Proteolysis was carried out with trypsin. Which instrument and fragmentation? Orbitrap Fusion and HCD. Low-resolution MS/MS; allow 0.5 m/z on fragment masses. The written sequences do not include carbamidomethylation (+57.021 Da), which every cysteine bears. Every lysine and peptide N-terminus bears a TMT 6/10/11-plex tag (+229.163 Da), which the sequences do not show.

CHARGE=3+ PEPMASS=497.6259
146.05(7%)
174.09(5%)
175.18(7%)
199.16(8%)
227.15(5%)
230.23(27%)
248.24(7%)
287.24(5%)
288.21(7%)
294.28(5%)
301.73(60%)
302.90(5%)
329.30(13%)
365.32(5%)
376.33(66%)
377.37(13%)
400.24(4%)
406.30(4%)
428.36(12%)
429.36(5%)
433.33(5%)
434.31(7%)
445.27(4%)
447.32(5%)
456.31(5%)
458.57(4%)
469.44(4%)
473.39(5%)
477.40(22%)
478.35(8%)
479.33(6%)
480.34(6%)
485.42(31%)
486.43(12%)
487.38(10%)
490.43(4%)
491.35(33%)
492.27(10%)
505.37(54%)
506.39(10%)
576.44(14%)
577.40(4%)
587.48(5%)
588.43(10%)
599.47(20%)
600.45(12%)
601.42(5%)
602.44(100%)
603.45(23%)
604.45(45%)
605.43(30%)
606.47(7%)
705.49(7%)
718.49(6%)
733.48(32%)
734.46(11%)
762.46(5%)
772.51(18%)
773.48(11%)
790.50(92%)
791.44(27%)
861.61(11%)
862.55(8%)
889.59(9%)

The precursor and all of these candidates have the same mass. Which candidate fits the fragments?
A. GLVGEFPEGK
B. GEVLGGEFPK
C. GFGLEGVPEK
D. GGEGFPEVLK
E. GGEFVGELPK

C (GFGLEGVPEK). Match counts for b and y ions: 5 for A, 4 for B, 11 for C, 6 for D and 5 for E.

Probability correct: 0.99
Peak labels:
mz,ion
602.44,y3
790.50,b6
376.33,y1
301.73,y3++
505.37,y2
604.45,b4
491.35,b3
733.48,b5
791.44,b6 13C
603.45,y3 13C
772.51,b6-H2O
576.44,a4
377.37,y1 13C
773.48,b6-H2O 13C
734.46,b5 13C
506.39,y2 13C
492.27,b3 13C
889.59,b7
434.31,b2
287.24,b1
473.39,b3-H2O
406.30,a2
445.27,b7++